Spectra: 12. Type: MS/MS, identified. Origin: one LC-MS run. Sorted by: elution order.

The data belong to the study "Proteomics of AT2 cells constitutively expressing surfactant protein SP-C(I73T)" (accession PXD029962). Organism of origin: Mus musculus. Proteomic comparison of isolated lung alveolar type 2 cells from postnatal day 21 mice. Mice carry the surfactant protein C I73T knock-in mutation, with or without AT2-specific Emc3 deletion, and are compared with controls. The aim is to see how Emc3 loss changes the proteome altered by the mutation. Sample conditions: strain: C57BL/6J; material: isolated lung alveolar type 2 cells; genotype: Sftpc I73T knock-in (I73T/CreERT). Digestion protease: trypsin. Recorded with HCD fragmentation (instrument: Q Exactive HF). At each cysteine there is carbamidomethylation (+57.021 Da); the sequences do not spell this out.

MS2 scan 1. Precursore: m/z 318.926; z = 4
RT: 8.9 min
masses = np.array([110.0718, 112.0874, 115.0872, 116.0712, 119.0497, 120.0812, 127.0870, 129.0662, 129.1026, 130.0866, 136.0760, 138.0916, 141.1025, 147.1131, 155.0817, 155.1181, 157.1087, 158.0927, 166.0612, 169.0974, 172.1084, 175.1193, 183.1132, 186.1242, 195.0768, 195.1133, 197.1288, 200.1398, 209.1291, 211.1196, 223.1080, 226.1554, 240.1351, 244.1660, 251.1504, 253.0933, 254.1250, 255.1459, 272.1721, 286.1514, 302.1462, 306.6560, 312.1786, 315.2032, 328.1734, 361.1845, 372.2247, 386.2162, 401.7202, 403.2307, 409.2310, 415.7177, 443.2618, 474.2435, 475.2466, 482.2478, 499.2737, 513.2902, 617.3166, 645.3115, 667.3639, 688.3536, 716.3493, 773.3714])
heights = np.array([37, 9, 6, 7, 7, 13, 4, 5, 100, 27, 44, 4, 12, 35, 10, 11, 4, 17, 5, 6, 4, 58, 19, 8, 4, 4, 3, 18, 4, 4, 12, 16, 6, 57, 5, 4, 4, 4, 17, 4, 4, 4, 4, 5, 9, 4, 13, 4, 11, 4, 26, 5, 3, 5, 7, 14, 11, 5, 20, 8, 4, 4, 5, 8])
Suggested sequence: GKGNRPGYAGAPK (confidence 0.99)
Explained intensity: 44%; Backbone bonds with an ion: 8 of 12; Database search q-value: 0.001; Protein match: Lupus La protein homolog (Ssb, P32067)
Matched peaks: [(129.10, "y1-18"), (244.17, "y2"), (136.08, "imm(Y)"), (147.11, "y1"), (130.09, "y1-17"), (226.16, "y2-18"), (372.22, "y4"), (112.09, "imm(R-17)"), (328.17, "int(GNR)"), (186.12, "b2"), (169.10, "b2-17"), (315.20, "y3"), (474.24, "int(RPGY)"), (415.72, "b8(2+)"), (513.29, "b5"), (667.36, "b7"), (443.26, "y5")]

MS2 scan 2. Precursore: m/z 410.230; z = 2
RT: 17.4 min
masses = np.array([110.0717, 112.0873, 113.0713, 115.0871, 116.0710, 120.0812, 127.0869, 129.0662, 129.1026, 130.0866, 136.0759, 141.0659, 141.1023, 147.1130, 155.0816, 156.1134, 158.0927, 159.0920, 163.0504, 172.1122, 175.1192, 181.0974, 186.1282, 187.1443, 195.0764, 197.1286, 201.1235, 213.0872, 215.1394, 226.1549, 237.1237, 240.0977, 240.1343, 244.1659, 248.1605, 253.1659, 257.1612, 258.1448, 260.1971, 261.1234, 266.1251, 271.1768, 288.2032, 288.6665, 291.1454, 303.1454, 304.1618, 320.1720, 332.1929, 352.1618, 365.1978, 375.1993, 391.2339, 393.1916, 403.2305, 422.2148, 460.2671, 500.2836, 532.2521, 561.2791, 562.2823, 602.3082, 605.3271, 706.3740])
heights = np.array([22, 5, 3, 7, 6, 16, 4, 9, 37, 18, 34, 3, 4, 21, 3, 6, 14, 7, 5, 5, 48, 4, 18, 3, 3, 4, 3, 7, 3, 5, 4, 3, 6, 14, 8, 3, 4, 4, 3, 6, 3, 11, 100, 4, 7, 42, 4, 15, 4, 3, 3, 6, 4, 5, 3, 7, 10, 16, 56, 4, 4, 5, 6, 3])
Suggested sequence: ITSTEIR (confidence 0.90)
Explained intensity: 30%; Backbone bonds with an ion: 4 of 6; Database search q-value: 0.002; Protein match: 3222402P14Rik protein (Ppp2r3a, B2RXC8)
Matched peaks: [(288.20, "y2"), (175.12, "y1"), (500.28, "y4-18"), (158.09, "y1-17"), (271.18, "y2-17"), (605.33, "y5"), (112.09, "imm(R-17)"), (197.13, "b2-18"), (706.37, "y6"), (215.14, "b2"), (187.14, "a2")]

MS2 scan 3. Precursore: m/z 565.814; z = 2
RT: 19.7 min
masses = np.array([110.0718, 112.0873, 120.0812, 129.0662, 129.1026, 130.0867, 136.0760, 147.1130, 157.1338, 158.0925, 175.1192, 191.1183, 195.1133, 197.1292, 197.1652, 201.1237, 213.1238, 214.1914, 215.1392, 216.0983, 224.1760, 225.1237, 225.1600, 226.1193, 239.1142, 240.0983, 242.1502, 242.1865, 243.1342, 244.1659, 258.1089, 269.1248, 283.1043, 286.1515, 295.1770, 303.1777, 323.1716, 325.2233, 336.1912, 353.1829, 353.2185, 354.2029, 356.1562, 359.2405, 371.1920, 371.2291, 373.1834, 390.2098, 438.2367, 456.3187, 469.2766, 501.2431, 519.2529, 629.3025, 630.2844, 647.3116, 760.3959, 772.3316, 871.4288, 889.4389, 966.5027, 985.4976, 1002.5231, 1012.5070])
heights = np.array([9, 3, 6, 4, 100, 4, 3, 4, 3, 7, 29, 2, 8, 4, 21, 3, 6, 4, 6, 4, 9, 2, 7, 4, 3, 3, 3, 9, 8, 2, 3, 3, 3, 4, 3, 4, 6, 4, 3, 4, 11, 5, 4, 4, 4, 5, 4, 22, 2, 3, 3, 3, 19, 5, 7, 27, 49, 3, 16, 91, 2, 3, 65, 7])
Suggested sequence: KLELQESQR (confidence 0.99)
Explained intensity: 65%; Backbone bonds with an ion: 8 of 8; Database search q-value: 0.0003; Protein match: Ciliary rootlet coiled-coil protein 2 (Crocc2, F6XLV1)
Matched peaks: [(889.44, "y7"), (1002.52, "y8"), (760.40, "y6"), (175.12, "y1"), (647.31, "y5"), (390.21, "y3"), (519.25, "y4"), (871.43, "y7-18"), (353.22, "b3-18"), (224.18, "b2-18"), (242.19, "b2"), (243.13, "int(LE)"), (158.09, "y1-17"), (630.28, "y5-17"), (225.16, "b2-17"), (215.14, "int(LE-28)"), (629.30, "y5-18"), (371.23, "b3"), (354.20, "b3-17"), (286.15, "y2-17"), (373.18, "y3-17"), (214.19, "a2"), (353.18, "int(ELQ-18)"), (303.18, "y2"), (216.10, "int(SQ)"), (371.19, "int(ELQ)"), (240.10, "int(QE-18)"), (242.15, "int(LQ)"), (258.11, "int(QE)"), (112.09, "imm(R-17)"), (985.50, "y8-17"), (501.24, "y4-18"), (225.12, "int(LE-18)")]

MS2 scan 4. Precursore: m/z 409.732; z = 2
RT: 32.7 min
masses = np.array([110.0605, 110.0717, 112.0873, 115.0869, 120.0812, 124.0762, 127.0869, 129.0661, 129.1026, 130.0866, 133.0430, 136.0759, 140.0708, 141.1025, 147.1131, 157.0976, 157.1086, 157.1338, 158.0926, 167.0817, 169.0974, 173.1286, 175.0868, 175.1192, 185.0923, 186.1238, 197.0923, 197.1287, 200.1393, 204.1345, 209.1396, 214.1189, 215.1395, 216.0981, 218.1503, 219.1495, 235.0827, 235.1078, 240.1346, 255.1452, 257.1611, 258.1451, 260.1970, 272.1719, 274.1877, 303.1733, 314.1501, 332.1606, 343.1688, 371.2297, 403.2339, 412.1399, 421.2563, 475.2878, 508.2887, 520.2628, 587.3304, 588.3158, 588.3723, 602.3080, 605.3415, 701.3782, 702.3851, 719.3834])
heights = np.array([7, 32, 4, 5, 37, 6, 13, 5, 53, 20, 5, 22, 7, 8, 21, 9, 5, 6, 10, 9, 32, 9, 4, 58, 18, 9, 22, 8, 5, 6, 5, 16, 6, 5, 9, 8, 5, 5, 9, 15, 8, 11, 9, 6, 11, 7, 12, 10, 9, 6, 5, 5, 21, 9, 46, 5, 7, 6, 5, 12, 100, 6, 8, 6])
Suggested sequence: VNPSFVR (confidence 0.99)
Explained intensity: 51%; Backbone bonds with an ion: 6 of 6; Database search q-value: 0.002; Protein match: Unconventional myosin-Va (Myo5c, E9Q1F5)
Matched peaks: [(605.34, "y5"), (175.12, "y1"), (508.29, "y4"), (120.08, "imm(F)"), (197.09, "b2-17"), (421.26, "y3"), (185.09, "int(PS)"), (214.12, "b2"), (314.15, "int(PSF-18)"), (274.19, "y2"), (158.09, "y1-17"), (332.16, "int(PSF)"), (167.08, "int(PS-18)"), (157.10, "int(PS-28)"), (186.12, "a2"), (257.16, "y2-17"), (587.33, "y5-18"), (303.17, "y5(2+)"), (588.32, "y5-17"), (719.38, "y6"), (701.38, "y6-18"), (235.11, "int(SF)"), (157.11, "y1-18"), (112.09, "imm(R-17)")]

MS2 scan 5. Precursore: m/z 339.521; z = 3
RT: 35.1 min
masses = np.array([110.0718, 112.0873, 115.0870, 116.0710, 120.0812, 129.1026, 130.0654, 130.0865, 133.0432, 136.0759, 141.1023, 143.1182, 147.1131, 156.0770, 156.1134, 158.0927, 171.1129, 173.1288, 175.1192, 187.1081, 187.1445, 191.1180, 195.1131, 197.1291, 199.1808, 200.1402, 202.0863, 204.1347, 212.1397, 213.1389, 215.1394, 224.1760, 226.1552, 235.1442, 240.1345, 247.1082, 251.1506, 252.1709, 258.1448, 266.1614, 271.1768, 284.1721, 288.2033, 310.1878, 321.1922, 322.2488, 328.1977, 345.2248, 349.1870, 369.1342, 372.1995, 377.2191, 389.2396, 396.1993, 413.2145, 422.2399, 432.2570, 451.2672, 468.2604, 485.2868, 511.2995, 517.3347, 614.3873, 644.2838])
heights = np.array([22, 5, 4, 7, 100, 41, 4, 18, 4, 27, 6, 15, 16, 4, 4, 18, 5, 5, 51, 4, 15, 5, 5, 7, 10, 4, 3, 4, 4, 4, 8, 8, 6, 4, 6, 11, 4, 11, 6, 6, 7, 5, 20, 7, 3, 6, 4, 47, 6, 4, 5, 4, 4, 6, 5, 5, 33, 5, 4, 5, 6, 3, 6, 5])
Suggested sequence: CELPKLEK (confidence 0.90)
Explained intensity: 14%; Backbone bonds with an ion: 4 of 7; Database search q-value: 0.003
Matched peaks: [(129.10, "y1-18"), (130.09, "y1-17"), (147.11, "y1"), (258.14, "y2-18"), (614.39, "y5"), (133.04, "a1"), (389.24, "y3"), (517.33, "y4")]

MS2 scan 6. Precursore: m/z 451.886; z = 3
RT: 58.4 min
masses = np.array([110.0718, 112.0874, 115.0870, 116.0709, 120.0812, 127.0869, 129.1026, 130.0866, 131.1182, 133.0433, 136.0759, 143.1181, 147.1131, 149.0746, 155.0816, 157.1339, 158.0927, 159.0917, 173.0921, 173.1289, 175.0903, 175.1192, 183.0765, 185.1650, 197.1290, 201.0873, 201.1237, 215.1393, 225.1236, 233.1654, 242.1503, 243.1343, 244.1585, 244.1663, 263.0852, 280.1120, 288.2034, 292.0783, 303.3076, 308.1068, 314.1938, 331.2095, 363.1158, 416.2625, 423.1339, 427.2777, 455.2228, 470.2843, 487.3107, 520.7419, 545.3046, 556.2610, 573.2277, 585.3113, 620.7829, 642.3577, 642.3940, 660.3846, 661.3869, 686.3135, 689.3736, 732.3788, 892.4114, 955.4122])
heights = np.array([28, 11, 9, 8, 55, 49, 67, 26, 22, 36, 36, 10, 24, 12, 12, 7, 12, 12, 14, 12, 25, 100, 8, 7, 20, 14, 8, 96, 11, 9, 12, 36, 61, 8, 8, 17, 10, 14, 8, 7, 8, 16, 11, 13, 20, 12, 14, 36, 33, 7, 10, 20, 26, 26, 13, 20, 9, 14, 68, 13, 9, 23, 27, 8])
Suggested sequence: LEAMCFDGVRR (confidence 0.99)
Explained intensity: 52%; Backbone bonds with an ion: 6 of 10; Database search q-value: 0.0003
Matched peaks: [(175.12, "y1"), (215.14, "a2"), (244.16, "y4(2+)"), (120.08, "imm(F)"), (470.28, "y4-17"), (243.13, "b2"), (133.04, "imm(C(cam))"), (487.31, "y4"), (892.41, "y7-17"), (585.31, "y5-17"), (732.38, "y6-17"), (423.13, "int(CFD)"), (556.26, "y9(2+)"), (280.11, "int(CF-28)"), (173.09, "int(EA-28)"), (455.22, "y7(2+)"), (292.08, "int(MC)"), (201.09, "int(EA)"), (620.78, "y10(2+)"), (158.09, "y1-17"), (225.12, "b2-18"), (363.12, "int(AMC)"), (112.09, "imm(R-17)"), (314.19, "y2-17"), (183.08, "int(EA-18)"), (520.74, "y8(2+)"), (308.11, "int(CF)")]

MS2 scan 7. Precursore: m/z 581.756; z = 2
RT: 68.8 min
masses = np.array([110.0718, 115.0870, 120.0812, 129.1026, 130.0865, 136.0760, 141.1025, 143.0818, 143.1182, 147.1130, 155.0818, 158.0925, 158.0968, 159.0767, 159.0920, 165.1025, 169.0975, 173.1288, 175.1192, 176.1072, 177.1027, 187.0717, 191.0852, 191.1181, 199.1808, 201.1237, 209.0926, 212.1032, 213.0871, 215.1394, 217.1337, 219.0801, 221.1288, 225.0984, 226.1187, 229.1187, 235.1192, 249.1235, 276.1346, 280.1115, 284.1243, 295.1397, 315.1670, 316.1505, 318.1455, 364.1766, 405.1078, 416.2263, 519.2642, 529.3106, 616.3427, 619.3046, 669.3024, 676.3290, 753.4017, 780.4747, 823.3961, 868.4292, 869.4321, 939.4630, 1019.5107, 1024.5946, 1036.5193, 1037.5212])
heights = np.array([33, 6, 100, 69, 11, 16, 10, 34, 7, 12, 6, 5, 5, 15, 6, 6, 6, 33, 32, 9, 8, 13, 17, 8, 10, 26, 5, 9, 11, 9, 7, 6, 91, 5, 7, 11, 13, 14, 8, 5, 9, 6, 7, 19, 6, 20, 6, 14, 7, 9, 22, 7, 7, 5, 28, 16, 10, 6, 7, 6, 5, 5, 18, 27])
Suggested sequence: SMFQCFNTK (confidence 0.90)
Explained intensity: 23%; Backbone bonds with an ion: 3 of 8; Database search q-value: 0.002; Protein match: Maestro heat-like repeat-containing protein family member 1 (Mroh1, E0CZ22)
Matched peaks: [(120.08, "imm(F)"), (129.10, "y1-18"), (191.09, "a2"), (147.11, "y1"), (130.09, "y1-17"), (669.30, "y5"), (219.08, "b2")]
Further peaks fit a co-eluting peptide: TFSLDAAPADHSLGPSR (3+, m/z 581.29): y1 175.12, b2 249.12, y4 416.23, y5 529.31, y6 616.34, y7 753.40, y8 868.43, y9 939.46, y10 1036.52

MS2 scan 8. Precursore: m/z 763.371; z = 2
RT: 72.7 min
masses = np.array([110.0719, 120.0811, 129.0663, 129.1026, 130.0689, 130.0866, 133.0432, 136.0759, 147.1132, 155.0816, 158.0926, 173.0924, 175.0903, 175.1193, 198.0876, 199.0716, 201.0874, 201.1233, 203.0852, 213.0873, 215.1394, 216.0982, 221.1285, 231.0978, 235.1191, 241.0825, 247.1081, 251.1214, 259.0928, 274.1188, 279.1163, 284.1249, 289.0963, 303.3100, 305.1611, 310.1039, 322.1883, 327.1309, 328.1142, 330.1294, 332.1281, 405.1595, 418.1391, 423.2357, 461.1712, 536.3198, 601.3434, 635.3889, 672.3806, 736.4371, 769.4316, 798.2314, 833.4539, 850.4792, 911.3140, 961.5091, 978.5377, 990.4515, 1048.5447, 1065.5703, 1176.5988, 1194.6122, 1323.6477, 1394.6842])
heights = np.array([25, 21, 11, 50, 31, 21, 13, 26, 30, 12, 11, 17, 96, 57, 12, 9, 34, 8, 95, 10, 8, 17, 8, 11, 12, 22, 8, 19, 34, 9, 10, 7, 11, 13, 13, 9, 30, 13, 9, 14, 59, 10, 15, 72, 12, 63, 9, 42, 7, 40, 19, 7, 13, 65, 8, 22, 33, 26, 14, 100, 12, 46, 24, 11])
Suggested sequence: MAEESQNTVLTFR (confidence 0.99)
Explained intensity: 71%; Backbone bonds with an ion: 12 of 12; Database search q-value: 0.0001; Protein match: Aldehyde oxidase 3 (Aox3, G3X982)
Matched peaks: [(1065.57, "y9"), (175.09, "a2"), (203.09, "b2"), (423.24, "y3"), (850.48, "y7"), (536.32, "y4"), (332.13, "b3"), (175.12, "y1"), (1194.61, "y10"), (635.39, "y5"), (736.44, "y6"), (259.09, "int(EE)"), (201.09, "int(AE)"), (978.54, "y8"), (322.19, "y2"), (1323.65, "y11"), (241.08, "int(EE-18)"), (961.51, "y8-17"), (120.08, "imm(F)"), (216.10, "int(SQ)"), (173.09, "int(AE-28)"), (1048.54, "y9-17"), (330.13, "int(AEE)"), (833.45, "y7-17"), (305.16, "y2-17"), (1176.60, "y10-18"), (461.17, "b4"), (198.09, "int(SQ-18)"), (158.09, "y1-17"), (1394.68, "y12"), (231.10, "int(EE-28)"), (215.14, "int(LT)"), (201.12, "int(TV)")]

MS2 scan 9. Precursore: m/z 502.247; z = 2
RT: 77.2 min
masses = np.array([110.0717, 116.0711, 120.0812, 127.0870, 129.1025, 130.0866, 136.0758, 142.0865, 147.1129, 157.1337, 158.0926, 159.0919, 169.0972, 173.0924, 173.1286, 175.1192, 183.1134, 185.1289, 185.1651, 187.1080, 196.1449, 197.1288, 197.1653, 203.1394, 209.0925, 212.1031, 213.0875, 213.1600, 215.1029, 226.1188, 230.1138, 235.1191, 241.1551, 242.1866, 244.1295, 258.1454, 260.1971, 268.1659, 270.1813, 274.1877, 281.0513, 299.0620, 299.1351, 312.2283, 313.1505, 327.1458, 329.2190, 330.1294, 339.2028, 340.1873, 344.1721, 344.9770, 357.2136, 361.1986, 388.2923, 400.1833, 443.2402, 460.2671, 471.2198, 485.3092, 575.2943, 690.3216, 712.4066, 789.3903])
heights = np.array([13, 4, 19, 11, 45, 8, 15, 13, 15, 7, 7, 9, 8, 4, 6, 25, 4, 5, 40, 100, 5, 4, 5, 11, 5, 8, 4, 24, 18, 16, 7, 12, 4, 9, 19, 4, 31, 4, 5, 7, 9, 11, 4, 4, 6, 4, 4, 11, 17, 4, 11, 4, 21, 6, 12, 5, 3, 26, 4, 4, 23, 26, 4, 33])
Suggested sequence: DVVDDVWR (confidence 0.99)
Explained intensity: 37%; Backbone bonds with an ion: 6 of 7; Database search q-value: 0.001; Protein match: Cytoplasmic dynein 2 heavy chain 1 (Dync2h1, Q45VK7)
Matched peaks: [(187.11, "a2"), (789.39, "y6"), (460.27, "y3"), (690.32, "y5"), (175.12, "y1"), (575.29, "y4"), (215.10, "b2"), (344.17, "y2-17"), (330.13, "int(VDD)"), (159.09, "imm(W)"), (158.09, "y1-17"), (361.20, "y2"), (443.24, "y3-17")]

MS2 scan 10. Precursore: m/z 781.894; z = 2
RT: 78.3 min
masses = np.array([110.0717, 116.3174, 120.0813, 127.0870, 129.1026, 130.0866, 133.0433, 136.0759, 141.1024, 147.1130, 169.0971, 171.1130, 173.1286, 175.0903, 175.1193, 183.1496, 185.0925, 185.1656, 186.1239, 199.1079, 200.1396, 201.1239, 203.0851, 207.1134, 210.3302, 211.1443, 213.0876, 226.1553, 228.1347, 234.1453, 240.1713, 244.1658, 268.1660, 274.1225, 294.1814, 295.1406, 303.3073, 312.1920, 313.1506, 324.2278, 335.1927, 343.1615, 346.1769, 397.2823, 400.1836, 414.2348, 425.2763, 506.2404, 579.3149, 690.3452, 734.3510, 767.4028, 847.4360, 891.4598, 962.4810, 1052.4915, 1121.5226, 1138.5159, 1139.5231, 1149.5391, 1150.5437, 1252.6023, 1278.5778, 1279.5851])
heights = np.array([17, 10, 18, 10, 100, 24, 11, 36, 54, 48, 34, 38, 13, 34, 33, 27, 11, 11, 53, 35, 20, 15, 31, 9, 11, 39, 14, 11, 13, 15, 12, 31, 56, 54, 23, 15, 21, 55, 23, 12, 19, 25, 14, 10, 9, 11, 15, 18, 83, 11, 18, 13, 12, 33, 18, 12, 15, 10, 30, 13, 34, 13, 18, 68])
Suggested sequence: TPLLSCPSQPFTSK (confidence 0.90)
Explained intensity: 38%; Backbone bonds with an ion: 8 of 13; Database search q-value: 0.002; Protein match: ER degradation-enhancing alpha-mannosidase-like protein 2 (Edem2, Q8BJT9)
Matched peaks: [(129.10, "y1-18"), (579.31, "y5"), (312.19, "b3"), (147.11, "y1"), (171.11, "a2"), (199.11, "b2"), (891.46, "y8"), (130.09, "y1-17"), (294.18, "b3-18"), (313.15, "int(PSQ)"), (335.19, "y3"), (120.08, "imm(F)"), (295.14, "int(PSQ-18)"), (425.28, "b4"), (234.15, "y2"), (346.18, "int(PFT)"), (324.23, "int(PLL)"), (690.35, "y6-17"), (133.04, "imm(C(cam))"), (397.28, "a4"), (1138.52, "y10")]

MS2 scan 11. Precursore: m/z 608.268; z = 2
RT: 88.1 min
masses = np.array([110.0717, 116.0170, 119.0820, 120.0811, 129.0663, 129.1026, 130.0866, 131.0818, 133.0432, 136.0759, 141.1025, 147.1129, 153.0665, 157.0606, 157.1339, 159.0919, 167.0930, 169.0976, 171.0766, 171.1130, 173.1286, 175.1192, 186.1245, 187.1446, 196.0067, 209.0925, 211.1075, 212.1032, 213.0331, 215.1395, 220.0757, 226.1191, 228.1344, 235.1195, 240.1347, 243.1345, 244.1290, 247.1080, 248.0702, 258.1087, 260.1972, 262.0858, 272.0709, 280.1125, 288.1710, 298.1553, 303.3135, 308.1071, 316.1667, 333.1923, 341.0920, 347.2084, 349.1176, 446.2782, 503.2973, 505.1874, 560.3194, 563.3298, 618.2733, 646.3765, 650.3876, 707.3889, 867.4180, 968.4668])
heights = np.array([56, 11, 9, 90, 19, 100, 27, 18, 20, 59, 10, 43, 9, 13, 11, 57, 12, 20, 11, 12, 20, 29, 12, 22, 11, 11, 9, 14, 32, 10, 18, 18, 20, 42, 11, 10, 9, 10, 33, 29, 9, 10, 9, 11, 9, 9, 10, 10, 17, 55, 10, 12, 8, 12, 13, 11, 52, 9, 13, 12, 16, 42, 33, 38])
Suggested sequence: SCTCFGGLWK (confidence 0.99)
Explained intensity: 48%; Backbone bonds with an ion: 8 of 9; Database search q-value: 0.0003; Protein match: Mucin-2 (Muc5b, E9Q5I3)
Matched peaks: [(129.10, "y1-18"), (120.08, "imm(F)"), (159.09, "imm(W)"), (333.19, "y2"), (560.32, "y5"), (147.11, "y1"), (707.39, "y6"), (968.47, "y8"), (867.42, "y7"), (248.07, "b2"), (130.09, "y1-17"), (133.04, "imm(C(cam))"), (228.13, "int(GGL)"), (220.08, "a2"), (316.17, "y2-17"), (503.30, "y4"), (446.28, "y3"), (349.12, "b3")]

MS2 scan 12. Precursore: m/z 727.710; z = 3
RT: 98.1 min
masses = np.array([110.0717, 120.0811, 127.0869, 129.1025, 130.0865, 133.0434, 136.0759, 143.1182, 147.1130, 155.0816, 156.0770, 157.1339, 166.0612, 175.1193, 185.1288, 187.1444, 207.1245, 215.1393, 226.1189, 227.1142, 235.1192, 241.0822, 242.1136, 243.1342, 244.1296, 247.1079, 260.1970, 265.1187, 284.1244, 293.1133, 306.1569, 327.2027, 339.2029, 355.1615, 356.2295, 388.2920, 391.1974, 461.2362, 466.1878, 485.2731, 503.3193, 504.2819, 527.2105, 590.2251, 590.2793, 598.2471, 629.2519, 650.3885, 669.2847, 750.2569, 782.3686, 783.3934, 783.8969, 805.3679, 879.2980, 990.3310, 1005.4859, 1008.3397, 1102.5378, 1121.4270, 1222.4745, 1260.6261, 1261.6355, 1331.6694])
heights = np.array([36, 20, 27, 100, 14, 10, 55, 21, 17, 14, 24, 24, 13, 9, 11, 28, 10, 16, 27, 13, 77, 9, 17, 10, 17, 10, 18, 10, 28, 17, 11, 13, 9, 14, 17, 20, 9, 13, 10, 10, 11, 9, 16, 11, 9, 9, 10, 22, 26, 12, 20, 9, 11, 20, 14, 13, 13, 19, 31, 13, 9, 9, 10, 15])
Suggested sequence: AIPGEAGDAAILPSLSQEGQEK (confidence 0.90)
Explained intensity: 24%; Backbone bonds with an ion: 9 of 21; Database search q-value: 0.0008; Protein match: Regulator of microtubule dynamics protein 3 (Rmdn3, Q3UJU9)
Matched peaks: [(129.10, "y1-18"), (1102.54, "y10"), (157.13, "a2"), (805.37, "y7"), (782.37, "b9"), (147.11, "y1"), (130.09, "y1-17"), (461.24, "y4"), (1005.49, "y9"), (185.13, "b2"), (590.28, "y5"), (339.20, "b4")]